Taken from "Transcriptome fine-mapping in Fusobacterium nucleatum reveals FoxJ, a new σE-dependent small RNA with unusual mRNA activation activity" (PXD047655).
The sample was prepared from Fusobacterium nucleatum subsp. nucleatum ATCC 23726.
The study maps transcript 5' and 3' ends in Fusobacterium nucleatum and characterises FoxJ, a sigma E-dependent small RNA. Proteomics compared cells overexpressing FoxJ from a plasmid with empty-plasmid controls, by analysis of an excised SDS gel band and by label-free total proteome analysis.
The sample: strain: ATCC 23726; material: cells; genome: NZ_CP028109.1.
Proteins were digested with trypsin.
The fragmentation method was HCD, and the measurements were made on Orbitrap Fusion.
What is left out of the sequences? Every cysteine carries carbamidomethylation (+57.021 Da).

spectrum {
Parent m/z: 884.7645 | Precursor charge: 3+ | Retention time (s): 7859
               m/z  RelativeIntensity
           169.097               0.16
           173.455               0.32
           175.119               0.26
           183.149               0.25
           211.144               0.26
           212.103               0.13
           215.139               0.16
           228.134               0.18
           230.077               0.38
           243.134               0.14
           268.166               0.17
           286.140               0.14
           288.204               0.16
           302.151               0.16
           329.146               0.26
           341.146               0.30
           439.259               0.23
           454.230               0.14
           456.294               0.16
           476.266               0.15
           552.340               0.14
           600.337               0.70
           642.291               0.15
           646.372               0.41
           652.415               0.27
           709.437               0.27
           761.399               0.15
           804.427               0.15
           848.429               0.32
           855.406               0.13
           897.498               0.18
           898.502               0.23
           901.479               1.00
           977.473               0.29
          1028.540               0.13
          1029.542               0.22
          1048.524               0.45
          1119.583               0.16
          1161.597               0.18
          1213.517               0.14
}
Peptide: NDVGMAPAVYIDGMVAFPGFPNELK
Match confidence: good
Competing matches: nothing close
PTMs: none
Formula: C121H182N28O35S2
Theoretical neutral mass: 2651.2764 Da
Precursor mass error: -1.8 ppm
Share of listed intensity explained: 39%
Bond coverage: 7 of 24
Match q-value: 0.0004
Protein match: CinA-like protein (FN1929, Q8RHR9)
Residues: 128-152
Protein's organism: Fusobacterium nucleatum
Fragment matches: 600.337 = y5 | 804.427 = y7 +GF | 901.479 = y8 +P | 1119.583 = y10 +AF | 230.077 = b2 +ND | 329.146 = b3 +V | 855.406 = b9 | 268.166 = int(PAV) | 286.140 = int(IDG) | 302.151 = int(MVA) | 341.146 = int(PNE) | 454.230 = int(PNEL) | 642.291 = int(PGFPNE)